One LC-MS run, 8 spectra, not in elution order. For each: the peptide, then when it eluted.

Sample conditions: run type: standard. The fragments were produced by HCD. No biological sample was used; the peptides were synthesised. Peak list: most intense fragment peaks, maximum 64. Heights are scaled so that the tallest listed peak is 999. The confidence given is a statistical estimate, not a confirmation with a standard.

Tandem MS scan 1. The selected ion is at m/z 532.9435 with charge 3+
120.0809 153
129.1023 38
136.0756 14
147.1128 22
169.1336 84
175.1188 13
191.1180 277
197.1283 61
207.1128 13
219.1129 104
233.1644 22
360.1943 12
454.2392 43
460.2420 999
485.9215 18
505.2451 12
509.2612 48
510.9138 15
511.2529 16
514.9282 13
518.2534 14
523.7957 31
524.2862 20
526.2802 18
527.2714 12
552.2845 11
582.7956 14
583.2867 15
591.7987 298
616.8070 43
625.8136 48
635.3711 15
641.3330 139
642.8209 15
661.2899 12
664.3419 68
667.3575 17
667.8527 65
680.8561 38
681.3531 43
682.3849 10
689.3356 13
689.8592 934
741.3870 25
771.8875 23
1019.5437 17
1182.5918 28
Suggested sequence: AFPVYSSYLRHEK
Confidence: almost certain
Next best: -
What each peak is: 120.0809: imm F | 129.1023: y1-H2O | 136.0756: imm Y | 147.1128: y1 | 169.1336: internal PV-CO | 191.1180: a2 | 197.1283: internal PV | 207.1128: y3^2 | 219.1129: b2 | 360.1943: internal PVY | 460.2420: y11^3 | 509.2612: y12^3 | 527.2714: prec-NH3^3 | 552.2845: y4-NH3 | 582.7956: y9-H2O^2 | 583.2867: y9-NH3^2 | 591.7987: y9^2 | 641.3330: y10^2 | 680.8561: y11-H2O^2 | 681.3531: y11-NH3^2 | 689.8592: y11^2 | 1182.5918: y9
Retention time: 31.0 min

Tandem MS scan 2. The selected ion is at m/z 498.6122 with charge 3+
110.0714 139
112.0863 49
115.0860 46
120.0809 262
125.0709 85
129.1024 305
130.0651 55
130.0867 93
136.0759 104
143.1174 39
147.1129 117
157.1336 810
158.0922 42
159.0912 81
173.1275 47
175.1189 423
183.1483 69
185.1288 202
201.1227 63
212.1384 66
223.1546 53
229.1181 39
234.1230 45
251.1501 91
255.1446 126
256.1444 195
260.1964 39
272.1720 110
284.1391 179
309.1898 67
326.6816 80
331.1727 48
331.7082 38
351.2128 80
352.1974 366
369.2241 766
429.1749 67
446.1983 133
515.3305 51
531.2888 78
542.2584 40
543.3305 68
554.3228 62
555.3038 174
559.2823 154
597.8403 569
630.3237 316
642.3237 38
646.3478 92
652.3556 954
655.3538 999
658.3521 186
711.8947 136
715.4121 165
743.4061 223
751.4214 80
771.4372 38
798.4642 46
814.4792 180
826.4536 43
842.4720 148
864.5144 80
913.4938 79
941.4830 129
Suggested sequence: ALDSSRLVPWPPR
Confidence: almost certain
Next best: -
What each peak is: 112.0863: imm R-NH3 | 157.1336: a2 | 158.0922: y1-NH3 | 159.0912: imm W | 175.1189: y1 | 185.1288: b2 | 201.1227: internal LD-CO | 229.1181: internal LD | 255.1446: y2-NH3 | 256.1444: internal PW-CO | 272.1720: y2 | 284.1391: internal PW | 326.6816: y5^2 | 331.1727: internal SSR | 351.2128: y3-H2O | 352.1974: y3-NH3 | 369.2241: y3 | 446.1983: internal DSSR | 554.3228: y9^2 | 555.3038: y4 | 597.8403: y10^2 | 630.3237: b6 | 646.3478: y11-H2O^2 | 652.3556: y5 | 655.3538: y11^2 | 711.8947: y12^2 | 715.4121: a7 | 743.4061: b7 | 751.4214: y6 | 814.4792: a8 | 842.4720: b8 | 864.5144: y7
Retention time: 40.3 min

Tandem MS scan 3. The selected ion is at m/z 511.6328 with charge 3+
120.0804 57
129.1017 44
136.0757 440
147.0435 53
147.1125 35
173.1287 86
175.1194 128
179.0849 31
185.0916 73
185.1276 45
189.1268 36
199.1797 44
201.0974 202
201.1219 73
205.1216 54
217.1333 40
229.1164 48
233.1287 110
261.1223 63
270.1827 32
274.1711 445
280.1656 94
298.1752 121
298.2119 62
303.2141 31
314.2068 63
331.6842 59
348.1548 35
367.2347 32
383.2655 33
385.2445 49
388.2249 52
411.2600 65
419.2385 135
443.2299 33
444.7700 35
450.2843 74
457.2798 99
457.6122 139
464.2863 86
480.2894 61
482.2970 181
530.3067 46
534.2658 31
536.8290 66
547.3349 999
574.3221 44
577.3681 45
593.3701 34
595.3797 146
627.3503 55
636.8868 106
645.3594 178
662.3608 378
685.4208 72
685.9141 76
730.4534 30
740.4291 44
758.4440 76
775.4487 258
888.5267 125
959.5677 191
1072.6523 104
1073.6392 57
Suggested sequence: YPSIIALIDPFRK
Confidence: almost certain
Next best: -
What each peak is: 120.0804: imm F | 129.1017: y1-H2O | 136.0757: imm Y | 147.1125: y1 | 173.1287: internal SI-CO | 185.0916: internal PS | 185.1276: internal IA | 201.1219: internal SI | 217.1333: y3-NH3^2 | 229.1164: internal ID | 233.1287: a2 | 261.1223: b2 | 274.1711: y4^2 | 280.1656: internal PSI-H2O | 298.1752: internal PSI | 298.2119: internal IIA | 303.2141: y2 | 314.2068: internal SII | 331.6842: y5^2 | 348.1548: b3 | 385.2445: internal SIIA | 388.2249: y6^2 | 411.2600: internal PSII | 443.2299: b4-H2O | 444.7700: y7^2 | 450.2843: y3 | 457.2798: y12^3 | 457.6122: y12^3+i | 480.2894: y8^2 | 482.2970: internal PSIIA | 530.3067: y4-NH3 | 536.8290: y9^2 | 547.3349: y4 | 574.3221: b5 | 593.3701: y10^2 | 595.3797: internal PSIIAL | 627.3503: b6-H2O | 636.8868: y11^2 | 645.3594: b6 | 662.3608: y5 | 730.4534: a7 | 740.4291: b7-H2O | 758.4440: b7 | 775.4487: y6 | 888.5267: y7 | 959.5677: y8 | 1072.6523: y9
Retention time: 57.3 min

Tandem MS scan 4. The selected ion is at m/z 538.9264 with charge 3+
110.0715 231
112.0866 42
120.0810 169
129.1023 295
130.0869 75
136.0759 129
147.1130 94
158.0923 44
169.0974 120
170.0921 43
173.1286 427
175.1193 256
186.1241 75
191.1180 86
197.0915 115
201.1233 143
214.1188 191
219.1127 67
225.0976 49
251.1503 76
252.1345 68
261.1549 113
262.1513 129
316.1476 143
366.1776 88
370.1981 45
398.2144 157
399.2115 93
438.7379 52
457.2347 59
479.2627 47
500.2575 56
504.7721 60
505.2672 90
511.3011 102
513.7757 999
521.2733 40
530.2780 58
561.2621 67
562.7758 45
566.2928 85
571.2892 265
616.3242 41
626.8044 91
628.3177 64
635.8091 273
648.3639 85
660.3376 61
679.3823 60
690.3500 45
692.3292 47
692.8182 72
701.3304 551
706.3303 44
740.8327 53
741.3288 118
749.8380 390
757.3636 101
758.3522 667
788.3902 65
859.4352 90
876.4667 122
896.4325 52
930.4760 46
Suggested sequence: VNMEDLREQTHSR
Confidence: almost certain
Next best: -
What each peak is: 110.0715: imm H | 112.0866: imm R-NH3 | 158.0923: y1-NH3 | 175.1193: y1 | 186.1241: a2 | 197.0915: b2-NH3 | 214.1188: b2 | 225.0976: internal HS | 262.1513: y2 | 399.2115: y3 | 457.2347: y7^2 | 500.2575: y4 | 504.7721: y8-H2O^2 | 505.2672: y8-NH3^2 | 513.7757: y8^2 | 562.7758: y9-NH3^2 | 571.2892: y9^2 | 626.8044: y10-H2O^2 | 628.3177: y5 | 635.8091: y10^2 | 692.3292: y11-H2O^2 | 692.8182: y11-NH3^2 | 701.3304: y11^2 | 749.8380: y12-NH3^2 | 757.3636: y6 | 758.3522: y12^2 | 896.4325: y7-NH3
Retention time: 22.4 min

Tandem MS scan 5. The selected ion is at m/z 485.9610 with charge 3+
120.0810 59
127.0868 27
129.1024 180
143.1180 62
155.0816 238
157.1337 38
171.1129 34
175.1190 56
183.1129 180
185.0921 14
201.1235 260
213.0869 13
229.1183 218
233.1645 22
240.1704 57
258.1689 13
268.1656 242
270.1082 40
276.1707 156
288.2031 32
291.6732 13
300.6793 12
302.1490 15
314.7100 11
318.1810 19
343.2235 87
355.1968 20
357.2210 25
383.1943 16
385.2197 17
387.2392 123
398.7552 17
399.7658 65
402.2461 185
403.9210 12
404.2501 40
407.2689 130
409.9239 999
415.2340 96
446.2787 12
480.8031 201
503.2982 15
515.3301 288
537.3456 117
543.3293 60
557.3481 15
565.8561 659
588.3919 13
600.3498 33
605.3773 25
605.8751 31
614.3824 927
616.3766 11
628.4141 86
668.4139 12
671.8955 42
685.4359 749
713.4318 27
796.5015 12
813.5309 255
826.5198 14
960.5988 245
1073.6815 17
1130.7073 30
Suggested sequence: LDPGIFKGLLNLR
Confidence: almost certain
Next best: -
What each peak is: 120.0810: imm F | 127.0868: internal PG-CO | 143.1180: internal GI-CO | 155.0816: internal PG | 171.1129: internal GI | 175.1190: y1 | 185.0921: internal DP-CO | 201.1235: a2 | 213.0869: internal DP | 229.1183: b2 | 258.1689: y4^2 | 268.1656: internal PGI | 270.1082: internal DPG | 276.1707: internal FK | 288.2031: y2 | 314.7100: y5^2 | 318.1810: internal GIF | 343.2235: y6^2 | 355.1968: a4 | 383.1943: b4 | 385.2197: y3-NH3 | 398.7552: y7-NH3^2 | 402.2461: y3 | 407.2689: y7^2 | 409.9239: y11^3 | 415.2340: internal PGIF | 446.2787: internal GIFK | 480.8031: y8^2 | 515.3301: y4 | 537.3456: y9^2 | 543.3293: internal PGIFK | 557.3481: y10-NH3^2 | 565.8561: y10^2 | 600.3498: internal PGIFKG | 605.8751: y11-NH3^2 | 614.3824: y11^2 | 628.4141: y5 | 668.4139: y6-NH3 | 671.8955: y12^2 | 685.4359: y6 | 796.5015: y7-NH3 | 813.5309: y7 | 960.5988: y8 | 1073.6815: y9 | 1130.7073: y10
Retention time: 53.9 min

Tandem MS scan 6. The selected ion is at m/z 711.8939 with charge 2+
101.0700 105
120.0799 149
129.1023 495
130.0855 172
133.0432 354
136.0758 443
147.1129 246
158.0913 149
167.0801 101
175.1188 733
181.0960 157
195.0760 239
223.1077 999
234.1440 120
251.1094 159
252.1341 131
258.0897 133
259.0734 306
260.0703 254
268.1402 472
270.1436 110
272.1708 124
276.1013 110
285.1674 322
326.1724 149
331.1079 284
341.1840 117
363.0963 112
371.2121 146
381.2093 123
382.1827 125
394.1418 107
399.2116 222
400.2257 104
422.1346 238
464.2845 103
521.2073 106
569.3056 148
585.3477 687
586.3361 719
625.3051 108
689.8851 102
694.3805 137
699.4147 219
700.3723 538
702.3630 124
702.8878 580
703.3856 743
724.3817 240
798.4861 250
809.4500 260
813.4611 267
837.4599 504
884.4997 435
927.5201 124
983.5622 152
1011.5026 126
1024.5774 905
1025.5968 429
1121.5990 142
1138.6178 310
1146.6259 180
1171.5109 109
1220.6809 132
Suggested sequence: QRNPEVIPTAAAR
Confidence: almost certain
Next best: -
What each peak is: 101.0700: a1 | 158.0913: y1-NH3 | 175.1188: y1 | 252.1341: internal PTA-H2O | 268.1402: b2-NH3 | 270.1436: internal PTA | 285.1674: b2 | 326.1724: internal PEV | 341.1840: internal PTAA | 371.2121: a3 | 382.1827: b3-NH3 | 399.2116: b3 | 569.3056: y6-NH3 | 586.3361: y6 | 625.3051: b5 | 699.4147: y7 | 702.8878: prec-H2O^2 | 703.3856: prec-NH3^2 | 724.3817: b6 | 798.4861: y8 | 837.4599: b7 | 927.5201: y9 | 1024.5774: y10 | 1121.5990: y11-NH3 | 1138.6178: y11
Retention time: 23.0 min

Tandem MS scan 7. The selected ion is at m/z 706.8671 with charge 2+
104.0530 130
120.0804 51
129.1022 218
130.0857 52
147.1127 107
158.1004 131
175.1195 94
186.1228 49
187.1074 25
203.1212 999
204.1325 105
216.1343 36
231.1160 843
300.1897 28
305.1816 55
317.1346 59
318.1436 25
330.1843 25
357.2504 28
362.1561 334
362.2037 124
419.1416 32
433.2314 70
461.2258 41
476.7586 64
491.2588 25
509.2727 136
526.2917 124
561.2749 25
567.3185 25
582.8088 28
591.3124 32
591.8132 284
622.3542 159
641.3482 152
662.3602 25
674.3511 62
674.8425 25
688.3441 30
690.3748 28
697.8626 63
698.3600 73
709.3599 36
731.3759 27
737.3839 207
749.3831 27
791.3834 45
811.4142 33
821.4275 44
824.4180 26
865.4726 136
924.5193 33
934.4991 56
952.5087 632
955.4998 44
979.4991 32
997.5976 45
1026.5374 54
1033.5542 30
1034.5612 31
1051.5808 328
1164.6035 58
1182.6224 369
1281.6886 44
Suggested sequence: MVMVSKDLFGTGK
Confidence: almost certain
Next best: -
What each peak is: 104.0530: imm M | 120.0804: imm F | 129.1022: y1-H2O | 130.0857: y1-NH3 | 147.1127: y1 | 186.1228: y2-H2O | 187.1074: y2-NH3 | 203.1212: a2 | 204.1325: y2 | 216.1343: internal SK | 231.1160: b2 | 305.1816: y3 | 330.1843: internal VMV | 362.1561: b3 | 362.2037: y4 | 433.2314: a4 | 461.2258: b4 | 476.7586: y9^2 | 491.2588: y5-H2O | 509.2727: y5 | 526.2917: y10^2 | 582.8088: y11-H2O^2 | 591.8132: y11^2 | 622.3542: y6 | 641.3482: y12^2 | 697.8626: prec-H2O^2 | 698.3600: prec-NH3^2 | 737.3839: y7 | 791.3834: b7 | 865.4726: y8 | 934.4991: y9-H2O | 952.5087: y9 | 1034.5612: y10-NH3 | 1051.5808: y10 | 1164.6035: y11-H2O | 1182.6224: y11 | 1281.6886: y12
Retention time: 37.7 min

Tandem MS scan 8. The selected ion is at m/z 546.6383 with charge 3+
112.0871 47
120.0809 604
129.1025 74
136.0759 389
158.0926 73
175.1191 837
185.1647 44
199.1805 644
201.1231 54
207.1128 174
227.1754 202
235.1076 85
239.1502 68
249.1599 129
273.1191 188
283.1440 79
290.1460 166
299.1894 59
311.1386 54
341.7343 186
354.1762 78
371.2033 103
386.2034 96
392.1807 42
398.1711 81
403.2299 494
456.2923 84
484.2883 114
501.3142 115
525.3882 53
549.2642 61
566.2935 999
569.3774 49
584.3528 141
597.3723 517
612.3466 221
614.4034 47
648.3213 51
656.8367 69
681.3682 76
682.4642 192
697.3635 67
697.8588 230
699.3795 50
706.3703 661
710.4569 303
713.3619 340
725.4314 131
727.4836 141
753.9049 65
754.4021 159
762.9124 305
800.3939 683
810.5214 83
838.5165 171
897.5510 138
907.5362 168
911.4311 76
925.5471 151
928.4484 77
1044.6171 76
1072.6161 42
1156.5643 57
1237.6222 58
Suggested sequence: LLVRDIQSFYIDR
Confidence: almost certain
Next best: -
What each peak is: 112.0871: imm R-NH3 | 120.0809: imm F | 136.0759: imm Y | 158.0926: y1-NH3 | 175.1191: y1 | 199.1805: a2 | 207.1128: internal SF-CO | 227.1754: b2 | 235.1076: internal SF | 273.1191: y2-NH3 | 283.1440: internal FY-CO | 290.1460: y2 | 299.1894: b5^2 | 311.1386: internal FY | 371.2033: internal VRD | 386.2034: y3-NH3 | 392.1807: internal YID | 398.1711: internal SFY | 403.2299: y3 | 484.2883: internal LVRD | 549.2642: y4-NH3 | 566.2935: y4 | 569.3774: a5 | 597.3723: b5 | 648.3213: y10-NH3^2 | 656.8367: y10^2 | 682.4642: a6 | 697.3635: y11-H2O^2 | 697.8588: y11-NH3^2 | 706.3703: y11^2 | 710.4569: b6 | 713.3619: y5 | 753.9049: y12-H2O^2 | 754.4021: y12-NH3^2 | 762.9124: y12^2 | 800.3939: y6 | 810.5214: a7 | 838.5165: b7 | 897.5510: a8 | 907.5362: b8-H2O | 911.4311: y7-NH3 | 925.5471: b8 | 928.4484: y7 | 1044.6171: a9 | 1072.6161: b9 | 1156.5643: y9
Retention time: 42.9 min